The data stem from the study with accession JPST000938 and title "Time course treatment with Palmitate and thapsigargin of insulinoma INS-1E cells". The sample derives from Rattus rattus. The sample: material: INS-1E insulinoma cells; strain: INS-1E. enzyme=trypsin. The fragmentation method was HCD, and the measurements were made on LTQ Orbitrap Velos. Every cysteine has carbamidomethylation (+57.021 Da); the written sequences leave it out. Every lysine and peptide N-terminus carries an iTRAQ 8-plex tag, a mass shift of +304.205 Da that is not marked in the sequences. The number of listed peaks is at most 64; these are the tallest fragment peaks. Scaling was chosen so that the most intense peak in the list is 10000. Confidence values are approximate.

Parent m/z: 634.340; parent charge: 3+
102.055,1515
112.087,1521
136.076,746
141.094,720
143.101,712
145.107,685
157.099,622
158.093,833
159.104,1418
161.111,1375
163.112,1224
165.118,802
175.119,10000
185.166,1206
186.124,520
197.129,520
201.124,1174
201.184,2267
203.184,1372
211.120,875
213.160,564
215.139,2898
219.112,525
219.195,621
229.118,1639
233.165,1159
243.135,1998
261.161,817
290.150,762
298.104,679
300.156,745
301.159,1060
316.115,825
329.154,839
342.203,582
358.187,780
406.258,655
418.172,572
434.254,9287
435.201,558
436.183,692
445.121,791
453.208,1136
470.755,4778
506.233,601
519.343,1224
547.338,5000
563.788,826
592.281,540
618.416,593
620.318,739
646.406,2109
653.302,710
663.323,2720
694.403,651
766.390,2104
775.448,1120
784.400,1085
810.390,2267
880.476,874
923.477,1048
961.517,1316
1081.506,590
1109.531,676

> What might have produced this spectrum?
1. ELVEADLFARYDR (near certain)

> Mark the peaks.
y1 (175.119), y2 (290.150), y3 (453.208), y7(2+) (470.755), y9(2+) (563.788), b1 (434.254), b2 (547.338), b3 (646.406), b4 (775.448), b6 (961.517), y1-NH3 (158.093), y3-H2O (435.201), y3-NH3 (436.183), y4-NH3 (592.281), y5-NH3 (663.323), y6-NH3 (810.390), y7-NH3 (923.477), y9-NH3 (1109.531), a1 (406.258), a2 (519.343), a3 (618.416), LV-CO internal (185.166), VE-CO internal (201.124), LV internal (213.160), FA internal (219.112), VE internal (229.118), LF-CO internal (233.165), LF internal (261.161), EAD-H2O internal (298.104), VEA internal (300.156), EAD internal (316.115), LVE internal (342.203), ARYD internal (506.233), imm E (102.055), imm R-NH3 (112.087), imm Y (136.076)

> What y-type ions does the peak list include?
y1, y2, y3, y7 and y9.

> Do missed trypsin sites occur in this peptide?
Yes, 1: after R10.

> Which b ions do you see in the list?
b1, b2, b3, b4 and b6.